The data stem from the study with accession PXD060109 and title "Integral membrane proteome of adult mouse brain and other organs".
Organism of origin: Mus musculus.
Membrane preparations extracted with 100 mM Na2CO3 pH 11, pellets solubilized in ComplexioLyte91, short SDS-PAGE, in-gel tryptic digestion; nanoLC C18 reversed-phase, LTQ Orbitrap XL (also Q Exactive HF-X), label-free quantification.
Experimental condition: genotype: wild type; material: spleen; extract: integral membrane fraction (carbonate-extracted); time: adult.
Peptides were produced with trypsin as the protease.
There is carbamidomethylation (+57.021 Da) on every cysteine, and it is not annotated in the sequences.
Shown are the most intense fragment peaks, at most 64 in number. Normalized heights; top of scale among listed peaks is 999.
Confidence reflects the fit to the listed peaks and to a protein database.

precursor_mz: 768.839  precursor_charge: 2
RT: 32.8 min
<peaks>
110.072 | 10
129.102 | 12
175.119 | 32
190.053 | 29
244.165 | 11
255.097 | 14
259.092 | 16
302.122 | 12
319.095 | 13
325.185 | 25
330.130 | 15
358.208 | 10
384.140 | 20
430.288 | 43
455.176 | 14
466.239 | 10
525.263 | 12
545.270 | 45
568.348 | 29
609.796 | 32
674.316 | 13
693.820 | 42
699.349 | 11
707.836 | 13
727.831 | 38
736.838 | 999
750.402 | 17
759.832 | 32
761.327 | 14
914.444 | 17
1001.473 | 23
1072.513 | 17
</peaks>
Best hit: (+42.01)-M(+15.99)EEASGSAGNDRVR 90%
Formula: C58H97N21O26S
Intensity explained: 83%
Bond coverage: 6 of 13
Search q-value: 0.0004
From protein: Vesicle-associated membrane protein 8 (Vamp8, O70404)
Organism: Mus musculus
Precursor neutral mass: 1535.663 Da
Order not shown by the fragments: A4-S5, G6-D11, R12-V13
Fragment ions:
y1	175.12
y3	430.29
y9 2+	466.24
y11 2+	545.27
y12 2+	609.80
y13 2+	674.32
b1	190.05
b2	319.10
y6-NH3	699.35
y9-NH3	914.44
y10-NH3	1001.47
y11-NH3	1072.51
b2-CH4SO	255.10
b3-CH4SO	384.14
b4-CH4SO	455.18
prec-CH4SO 2+	736.84
prec-H2O 2+	759.83